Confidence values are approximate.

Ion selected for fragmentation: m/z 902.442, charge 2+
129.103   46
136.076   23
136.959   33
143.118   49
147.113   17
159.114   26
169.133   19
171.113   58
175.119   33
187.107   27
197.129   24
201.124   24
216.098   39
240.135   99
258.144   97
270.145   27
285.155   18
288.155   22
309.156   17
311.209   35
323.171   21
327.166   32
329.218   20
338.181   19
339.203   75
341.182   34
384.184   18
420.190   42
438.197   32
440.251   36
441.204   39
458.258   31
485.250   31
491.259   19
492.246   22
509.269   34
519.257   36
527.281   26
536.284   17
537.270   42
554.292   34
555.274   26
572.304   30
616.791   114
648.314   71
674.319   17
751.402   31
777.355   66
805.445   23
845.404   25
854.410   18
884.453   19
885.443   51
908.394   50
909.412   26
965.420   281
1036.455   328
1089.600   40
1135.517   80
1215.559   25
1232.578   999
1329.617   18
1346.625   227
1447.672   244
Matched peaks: 1232.578 (y10); 1036.455 (y8); 965.420 (y7); 1447.672 (y12); 1346.625 (y11); 616.791 (y10++); 240.135 (b3-H2O); 258.144 (b3); 1135.517 (y9); 339.203 (b4-H2O); 648.314 (y4); 777.355 (y5); 171.113 (b2); 908.394 (y6); 143.118 (a2); 216.098 (internal TN); 440.251 (b5-H2O); 554.292 (b6-H2O); 175.119 (y1); 751.402 (b8-NH3); 458.258 (b5); 485.250 (y3); 572.304 (b6); 270.145 (internal SVT-H2O); 187.107 (internal SV); 555.274 (b6-NH3); 159.114 (internal SV-CO); 1215.559 (y10-NH3); 201.124 (internal LS); 197.129 (internal PV); 136.076 (Imm-Y); 288.155 (internal SVT); 169.133 (internal PV-CO); 338.181 (y2)
Possible identities: {"GLSVTNPVAGMEYFYR": "99%"}
PTMs: none
Elemental formula: C82H122N20O24S
Calculated monoisotopic mass: 1802.8662 Da
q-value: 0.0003
Source protein: Two component regulator three Y domain-containing protein (Celly_0238, F0RH35)
Measured neutral mass: 1802.869 Da
Peptide ends: one end was not made by the enzyme
Residues whose order the peaks leave open: G1-L2

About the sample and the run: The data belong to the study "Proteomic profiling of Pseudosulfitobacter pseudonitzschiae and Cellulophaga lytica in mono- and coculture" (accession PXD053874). The study covers Cellulophaga lytica and Pseudosulfitobacter pseudonitzschiae. Conditions of this sample: material: cells from agar colonies; medium: RMAR agar (1.2% agar). The digestion used trypsin. Instrument: Orbitrap Exploris 480, HCD.